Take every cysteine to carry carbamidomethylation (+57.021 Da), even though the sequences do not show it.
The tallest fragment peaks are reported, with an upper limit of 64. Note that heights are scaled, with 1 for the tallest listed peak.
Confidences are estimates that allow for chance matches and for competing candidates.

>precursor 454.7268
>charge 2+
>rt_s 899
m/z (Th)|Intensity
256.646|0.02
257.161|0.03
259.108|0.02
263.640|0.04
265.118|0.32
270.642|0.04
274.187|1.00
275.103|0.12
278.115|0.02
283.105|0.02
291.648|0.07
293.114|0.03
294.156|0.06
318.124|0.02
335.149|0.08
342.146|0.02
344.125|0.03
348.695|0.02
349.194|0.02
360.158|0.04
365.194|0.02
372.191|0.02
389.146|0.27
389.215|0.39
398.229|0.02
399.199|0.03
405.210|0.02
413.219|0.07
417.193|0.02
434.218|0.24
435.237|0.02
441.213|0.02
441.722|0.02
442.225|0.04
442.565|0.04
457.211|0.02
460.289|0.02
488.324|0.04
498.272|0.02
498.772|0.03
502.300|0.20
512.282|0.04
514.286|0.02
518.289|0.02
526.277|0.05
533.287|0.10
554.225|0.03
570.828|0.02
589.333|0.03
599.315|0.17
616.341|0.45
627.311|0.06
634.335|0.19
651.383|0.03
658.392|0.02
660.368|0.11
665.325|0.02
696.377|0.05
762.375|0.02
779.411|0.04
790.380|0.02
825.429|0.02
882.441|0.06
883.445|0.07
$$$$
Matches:
  EYNLDVR (more likely than not)
  EYNIDVR (less likely)
Mass alone cannot separate the I and L versions.
Observed mass: 907.439 Da
Assignments, assuming the first: y2-NH3 at 257.161; a2 at 265.118; y2 at 274.187; b2-H2O at 275.103; int YN at 278.115; b2 at 293.114; y3-NH3 at 372.191; b3-H2O at 389.146; y3 at 389.215; y4 at 502.300; y5-NH3 at 599.315; y5 at 616.341; y6-NH3 at 762.375; y6 at 779.411

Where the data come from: The material is from Myxococcus xanthus. Conditions of this sample: material: cells; treatment: biotin 100 µM and cephalexin 35 µg/ml; time: 4 h; medium: 1% CTT liquid medium; extract: streptavidin enrichment of biotinylated proteins, on-bead tryptic digest. The peptides come from proteins digested with trypsin. MS instrument: Orbitrap Exploris 480 | fragmentation: HCD.